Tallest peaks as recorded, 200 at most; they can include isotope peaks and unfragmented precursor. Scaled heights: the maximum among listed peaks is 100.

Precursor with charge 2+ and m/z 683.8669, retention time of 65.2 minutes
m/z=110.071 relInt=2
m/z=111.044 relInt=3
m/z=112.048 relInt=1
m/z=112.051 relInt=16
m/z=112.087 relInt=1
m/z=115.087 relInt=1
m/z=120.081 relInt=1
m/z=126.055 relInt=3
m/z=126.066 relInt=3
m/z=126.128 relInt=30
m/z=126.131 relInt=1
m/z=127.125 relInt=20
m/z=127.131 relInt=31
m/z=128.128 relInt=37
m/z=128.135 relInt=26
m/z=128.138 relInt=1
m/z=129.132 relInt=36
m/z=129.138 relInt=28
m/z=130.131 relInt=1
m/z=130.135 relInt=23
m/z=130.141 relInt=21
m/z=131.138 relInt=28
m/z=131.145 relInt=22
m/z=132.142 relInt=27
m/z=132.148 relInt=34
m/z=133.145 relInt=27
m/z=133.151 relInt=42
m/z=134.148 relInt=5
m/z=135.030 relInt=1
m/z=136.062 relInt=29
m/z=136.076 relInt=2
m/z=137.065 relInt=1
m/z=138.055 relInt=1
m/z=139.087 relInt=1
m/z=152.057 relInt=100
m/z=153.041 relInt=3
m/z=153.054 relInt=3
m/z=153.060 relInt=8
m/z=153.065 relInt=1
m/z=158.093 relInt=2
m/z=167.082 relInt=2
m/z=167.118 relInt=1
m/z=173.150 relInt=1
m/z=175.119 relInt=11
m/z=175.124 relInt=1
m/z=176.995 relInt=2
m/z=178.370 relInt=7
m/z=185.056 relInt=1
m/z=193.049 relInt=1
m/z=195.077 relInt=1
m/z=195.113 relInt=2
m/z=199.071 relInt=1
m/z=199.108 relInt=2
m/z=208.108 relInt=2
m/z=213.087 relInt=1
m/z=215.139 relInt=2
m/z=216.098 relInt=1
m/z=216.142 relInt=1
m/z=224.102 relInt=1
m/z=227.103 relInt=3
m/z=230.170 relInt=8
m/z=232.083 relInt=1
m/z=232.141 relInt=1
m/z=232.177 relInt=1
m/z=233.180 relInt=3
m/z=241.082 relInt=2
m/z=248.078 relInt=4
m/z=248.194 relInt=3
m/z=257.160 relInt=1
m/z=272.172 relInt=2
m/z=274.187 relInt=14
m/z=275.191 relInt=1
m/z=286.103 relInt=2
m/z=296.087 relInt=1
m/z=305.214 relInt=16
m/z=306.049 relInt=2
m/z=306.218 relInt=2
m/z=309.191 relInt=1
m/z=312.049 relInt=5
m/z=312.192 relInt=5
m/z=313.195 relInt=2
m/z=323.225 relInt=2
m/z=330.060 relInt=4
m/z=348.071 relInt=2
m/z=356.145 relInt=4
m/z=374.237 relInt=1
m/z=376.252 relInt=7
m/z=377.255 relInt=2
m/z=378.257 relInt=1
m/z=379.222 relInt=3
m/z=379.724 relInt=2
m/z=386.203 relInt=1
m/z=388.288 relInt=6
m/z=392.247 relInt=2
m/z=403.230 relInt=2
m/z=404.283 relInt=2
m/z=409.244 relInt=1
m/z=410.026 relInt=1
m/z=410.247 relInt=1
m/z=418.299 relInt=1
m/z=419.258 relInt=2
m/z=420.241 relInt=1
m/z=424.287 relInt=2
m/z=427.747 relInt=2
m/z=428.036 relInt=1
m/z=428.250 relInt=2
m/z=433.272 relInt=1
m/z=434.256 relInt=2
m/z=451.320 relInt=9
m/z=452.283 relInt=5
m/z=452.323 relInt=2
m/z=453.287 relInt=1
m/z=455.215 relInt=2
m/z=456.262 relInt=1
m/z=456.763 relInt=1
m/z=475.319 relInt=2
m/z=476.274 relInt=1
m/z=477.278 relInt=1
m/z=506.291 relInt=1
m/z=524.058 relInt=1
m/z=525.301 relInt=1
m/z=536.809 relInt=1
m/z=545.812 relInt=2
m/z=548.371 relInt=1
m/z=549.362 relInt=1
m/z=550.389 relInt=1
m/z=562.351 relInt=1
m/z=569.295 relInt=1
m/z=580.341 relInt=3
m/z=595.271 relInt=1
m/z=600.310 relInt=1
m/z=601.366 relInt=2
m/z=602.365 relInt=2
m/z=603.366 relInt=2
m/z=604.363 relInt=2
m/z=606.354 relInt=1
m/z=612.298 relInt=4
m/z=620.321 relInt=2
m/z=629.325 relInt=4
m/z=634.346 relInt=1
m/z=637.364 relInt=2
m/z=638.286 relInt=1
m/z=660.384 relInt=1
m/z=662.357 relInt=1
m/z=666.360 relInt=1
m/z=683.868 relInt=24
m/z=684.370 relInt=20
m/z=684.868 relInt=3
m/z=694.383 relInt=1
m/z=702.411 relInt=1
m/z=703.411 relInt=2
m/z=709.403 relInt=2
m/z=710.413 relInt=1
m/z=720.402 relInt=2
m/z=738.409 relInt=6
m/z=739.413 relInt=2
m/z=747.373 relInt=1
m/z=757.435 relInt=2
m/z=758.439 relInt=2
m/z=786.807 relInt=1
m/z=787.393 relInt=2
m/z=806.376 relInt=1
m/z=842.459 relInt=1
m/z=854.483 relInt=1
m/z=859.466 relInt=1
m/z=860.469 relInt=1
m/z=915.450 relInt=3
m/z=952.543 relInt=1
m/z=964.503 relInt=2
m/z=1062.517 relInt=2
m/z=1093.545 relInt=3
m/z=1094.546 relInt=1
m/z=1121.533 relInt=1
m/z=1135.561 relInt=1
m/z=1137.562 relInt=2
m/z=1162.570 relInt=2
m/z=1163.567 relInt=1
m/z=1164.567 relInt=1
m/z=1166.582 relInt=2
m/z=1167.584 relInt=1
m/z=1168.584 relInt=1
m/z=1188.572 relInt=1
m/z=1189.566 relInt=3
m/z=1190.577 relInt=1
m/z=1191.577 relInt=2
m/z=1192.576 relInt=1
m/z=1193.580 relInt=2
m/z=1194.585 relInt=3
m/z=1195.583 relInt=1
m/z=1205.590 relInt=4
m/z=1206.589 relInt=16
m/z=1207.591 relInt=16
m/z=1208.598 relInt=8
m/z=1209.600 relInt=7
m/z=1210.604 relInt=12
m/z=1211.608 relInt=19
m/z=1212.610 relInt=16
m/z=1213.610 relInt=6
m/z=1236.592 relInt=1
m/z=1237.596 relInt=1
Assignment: (tmtpro)-FQGTPEEVR (good, 90%)
Modified residues: a TMTpro tag on the N-terminus
Elemental formula: C54[13C]7H96N14[15N]2O19
Theoretical neutral mass: 1365.7213 Da
Matched intensity: 53%
Backbone bonds with an ion: 7 of 8
Source protein: Pancreatic triacylglycerol lipase (Pnlip, Q6P8U6)
Protein positions: 199-207
Taxon: Mus musculus
Observed mass: 1365.719 Da
Peptide ends: one end was not made by the enzyme
Annotated peaks:
112.087  R-NH3 immonium
120.081  F immonium
126.128  tag reporter
126.131  tag reporter
127.125  tag reporter
127.131  tag reporter
128.128  tag reporter
128.135  tag reporter
128.138  tag reporter
129.132  tag reporter
129.138  tag reporter
130.131  tag reporter
130.135  tag reporter
130.141  tag reporter
131.138  tag reporter
131.145  tag reporter
132.142  tag reporter
132.148  tag reporter
133.145  tag reporter
133.151  tag reporter
134.148  tag reporter
158.093  y1-NH3
175.119  y1
257.160  y2-NH3
274.187  y2
275.191  y2 isotope
305.214  tag ion
306.218  tag ion isotope
386.203  y3-NH3
403.230  y3
424.287  a1
452.283  b1
453.287  b1 isotope
580.341  b2
612.298  y5-NH3
629.325  y5
637.364  b3
683.868  parent^2
684.370  parent^2 isotope
684.868  parent^2 2nd isotope
710.413  a4
720.402  b4-H2O
738.409  b4
739.413  b4 isotope
787.393  y7
915.450  y8
964.503  b6
1093.545  b7
1094.546  b7 isotope

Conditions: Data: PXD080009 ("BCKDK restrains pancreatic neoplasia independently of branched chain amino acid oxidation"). Derived from Mus musculus. The digestion used trypsin. Instrument = Orbitrap Fusion Lumos; fragmentation = HCD.